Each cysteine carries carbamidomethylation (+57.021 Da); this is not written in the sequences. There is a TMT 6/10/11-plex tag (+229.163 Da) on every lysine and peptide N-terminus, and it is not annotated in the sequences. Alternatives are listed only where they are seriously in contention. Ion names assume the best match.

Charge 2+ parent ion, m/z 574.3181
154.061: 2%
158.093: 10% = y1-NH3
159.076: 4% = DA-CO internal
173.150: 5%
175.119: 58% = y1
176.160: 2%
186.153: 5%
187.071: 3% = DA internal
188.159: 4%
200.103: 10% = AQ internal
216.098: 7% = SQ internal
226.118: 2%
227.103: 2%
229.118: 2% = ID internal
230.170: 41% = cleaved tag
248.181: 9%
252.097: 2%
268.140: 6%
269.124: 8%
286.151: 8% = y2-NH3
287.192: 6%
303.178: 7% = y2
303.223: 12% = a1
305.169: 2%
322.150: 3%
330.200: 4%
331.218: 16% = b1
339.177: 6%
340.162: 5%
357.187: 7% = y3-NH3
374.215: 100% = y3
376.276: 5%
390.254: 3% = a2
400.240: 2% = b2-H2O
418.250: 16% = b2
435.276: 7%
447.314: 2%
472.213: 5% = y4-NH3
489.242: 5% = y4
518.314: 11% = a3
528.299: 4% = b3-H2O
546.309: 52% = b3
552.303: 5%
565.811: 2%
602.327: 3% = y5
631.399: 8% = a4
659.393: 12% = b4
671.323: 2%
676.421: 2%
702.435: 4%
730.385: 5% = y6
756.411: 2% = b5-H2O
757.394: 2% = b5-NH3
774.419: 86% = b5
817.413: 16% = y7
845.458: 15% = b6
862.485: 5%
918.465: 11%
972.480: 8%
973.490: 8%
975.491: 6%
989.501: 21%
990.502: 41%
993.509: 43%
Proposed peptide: TSQIDAQR [very high]
Theoretical neutral mass: 1146.6196 Da | Explained intensity: 68% | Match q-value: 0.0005 | Source protein: THO complex subunit 4 (ALYREF, Q86V81) | Taxon: Homo sapiens | Order not shown by the fragments: none

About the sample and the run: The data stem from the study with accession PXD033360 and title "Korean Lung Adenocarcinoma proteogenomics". The sample comes from Homo sapiens. The sample: material: lung tissue; clinical group: never-smoker lung adenocarcinoma without EGFR or ALK alteration; extract: tryptic peptides, high-pH reversed-phase fraction, global proteome; fraction: 21. Digest: trypsin. Fragmentation: HCD; instrument: Q Exactive.